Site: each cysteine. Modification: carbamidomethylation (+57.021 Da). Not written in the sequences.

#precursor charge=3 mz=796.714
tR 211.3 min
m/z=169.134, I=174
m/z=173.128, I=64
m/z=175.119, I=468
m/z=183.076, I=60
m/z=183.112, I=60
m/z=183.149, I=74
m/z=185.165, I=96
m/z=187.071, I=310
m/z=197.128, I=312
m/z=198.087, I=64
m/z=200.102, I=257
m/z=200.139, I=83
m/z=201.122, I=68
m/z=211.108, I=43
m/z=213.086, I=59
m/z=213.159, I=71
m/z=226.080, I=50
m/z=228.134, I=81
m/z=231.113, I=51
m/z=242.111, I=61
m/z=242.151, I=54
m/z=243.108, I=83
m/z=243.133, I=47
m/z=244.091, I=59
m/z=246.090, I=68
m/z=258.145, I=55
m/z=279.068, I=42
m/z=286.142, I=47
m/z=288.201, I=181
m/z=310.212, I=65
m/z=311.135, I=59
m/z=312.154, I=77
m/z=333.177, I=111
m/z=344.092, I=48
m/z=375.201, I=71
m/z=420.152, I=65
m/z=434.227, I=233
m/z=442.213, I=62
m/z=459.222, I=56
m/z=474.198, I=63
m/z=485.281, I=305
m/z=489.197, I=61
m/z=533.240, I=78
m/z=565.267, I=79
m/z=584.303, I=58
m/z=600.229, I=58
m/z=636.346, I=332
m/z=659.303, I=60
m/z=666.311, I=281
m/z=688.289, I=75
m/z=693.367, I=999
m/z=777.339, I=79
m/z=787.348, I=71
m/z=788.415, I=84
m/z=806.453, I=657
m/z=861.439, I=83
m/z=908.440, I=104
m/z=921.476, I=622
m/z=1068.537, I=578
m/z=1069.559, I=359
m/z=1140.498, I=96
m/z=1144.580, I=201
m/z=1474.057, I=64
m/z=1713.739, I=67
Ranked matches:
1) AQSSQDAVSSMNLFDLGGQYLR picked at isotope +1 | 90%
Modified residues: none
Theoretical neutral mass: 2386.1223 Da
Cleavages seen: 10 of 21
Observed mass: 2387.120 Da (M+1 peak)
Order taken from the database: A1-Q2, S3-A7, S9-L13, G18-Y20
Peak annotations: 693.37: y6; 806.45: y7; 921.48: y8; 1068.54: y9; 175.12: y1; 636.35: y5; 187.07: internal DA; 200.10: b2; 288.20: y2; 243.11: internal GGQ; 200.14: internal NL-CO; 228.13: internal NL; 688.29: b7; 375.20: internal NLF; 787.35: b8; 246.09: internal MN; 420.15: internal SSMN; 183.08: b2-NH3; 244.09: internal QD; 600.23: b6-NH3; 258.15: internal AVS

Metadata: organism=Homo sapiens. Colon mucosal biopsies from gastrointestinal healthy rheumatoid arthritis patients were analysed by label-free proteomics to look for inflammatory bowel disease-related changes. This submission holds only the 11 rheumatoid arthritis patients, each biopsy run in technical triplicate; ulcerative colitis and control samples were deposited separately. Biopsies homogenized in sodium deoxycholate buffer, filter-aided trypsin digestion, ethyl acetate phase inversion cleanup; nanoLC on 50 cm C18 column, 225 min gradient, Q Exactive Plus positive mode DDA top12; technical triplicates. Sample conditions: material: colon mucosa biopsy; clinical group: rheumatoid arthritis, gastrointestinal healthy; method: label-free LC-MS/MS, Q Exactive Plus, positive DDA. Peptides were produced with trypsin as the protease. MS/MS fragmentation: HCD.